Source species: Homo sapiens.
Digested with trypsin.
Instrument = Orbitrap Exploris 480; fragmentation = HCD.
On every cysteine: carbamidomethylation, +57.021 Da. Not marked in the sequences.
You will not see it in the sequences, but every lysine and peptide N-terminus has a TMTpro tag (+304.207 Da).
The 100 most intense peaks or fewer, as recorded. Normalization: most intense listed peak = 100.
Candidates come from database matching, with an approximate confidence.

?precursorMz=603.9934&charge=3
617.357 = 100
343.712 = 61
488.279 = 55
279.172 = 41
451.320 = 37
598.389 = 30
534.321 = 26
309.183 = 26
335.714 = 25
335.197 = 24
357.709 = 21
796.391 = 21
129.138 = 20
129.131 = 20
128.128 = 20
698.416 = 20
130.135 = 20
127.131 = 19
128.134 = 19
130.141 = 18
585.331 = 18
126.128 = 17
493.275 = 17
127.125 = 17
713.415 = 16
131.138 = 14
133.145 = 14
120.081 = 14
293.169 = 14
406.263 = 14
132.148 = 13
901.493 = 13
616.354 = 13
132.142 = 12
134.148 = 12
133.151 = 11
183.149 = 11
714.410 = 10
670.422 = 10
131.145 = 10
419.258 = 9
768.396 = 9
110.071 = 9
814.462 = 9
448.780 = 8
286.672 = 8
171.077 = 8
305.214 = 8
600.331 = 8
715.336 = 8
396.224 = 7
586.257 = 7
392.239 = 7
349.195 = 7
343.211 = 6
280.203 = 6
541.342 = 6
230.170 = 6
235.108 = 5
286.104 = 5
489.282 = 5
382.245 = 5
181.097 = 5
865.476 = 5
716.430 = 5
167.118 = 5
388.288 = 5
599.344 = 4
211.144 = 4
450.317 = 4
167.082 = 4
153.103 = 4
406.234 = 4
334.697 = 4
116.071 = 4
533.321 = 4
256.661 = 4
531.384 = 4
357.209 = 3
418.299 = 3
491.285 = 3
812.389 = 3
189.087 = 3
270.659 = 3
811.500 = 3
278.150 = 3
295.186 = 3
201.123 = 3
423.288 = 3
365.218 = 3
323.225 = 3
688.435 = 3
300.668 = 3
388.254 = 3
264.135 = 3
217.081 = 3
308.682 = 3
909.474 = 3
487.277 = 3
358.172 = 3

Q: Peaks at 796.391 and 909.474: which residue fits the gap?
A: The distance between the peaks is 113.083, which fits the residue mass of leucine or isoleucine (L/I), 113.084.

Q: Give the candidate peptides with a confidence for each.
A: NS(ph)PLLSTDFK [99%]

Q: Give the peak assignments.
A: {"120.08": "imm. F", "126.13": "tag reporter", "127.13": "tag reporter", "127.13": "tag reporter", "128.13": "tag reporter", "128.13": "tag reporter", "129.13": "tag reporter", "129.14": "tag reporter", "130.14": "tag reporter", "130.14": "tag reporter", "131.14": "tag reporter", "131.15": "tag reporter", "132.14": "tag reporter", "132.15": "tag reporter", "133.15": "tag reporter", "133.15": "tag reporter", "134.15": "tag reporter", "305.21": "tag ion", "357.21": "y3^2", "419.26": "b1", "451.32": "y1", "488.28": "b2-H3PO4", "489.28": "b2-H3PO4 M+1", "585.33": "b3-H3PO4", "586.26": "b2", "598.39": "y2", "698.42": "b4-H3PO4", "713.42": "y3", "768.40": "a4", "796.39": "b4", "811.50": "b5-H3PO4", "814.46": "y4", "901.49": "y5", "909.47": "b5"}

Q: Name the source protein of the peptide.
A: Isoform 2 of RING finger protein 214 (RNF214, Q8ND24-2), residues 46 to 55.

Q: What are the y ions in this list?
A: y1, y2, y3, y4 and y5.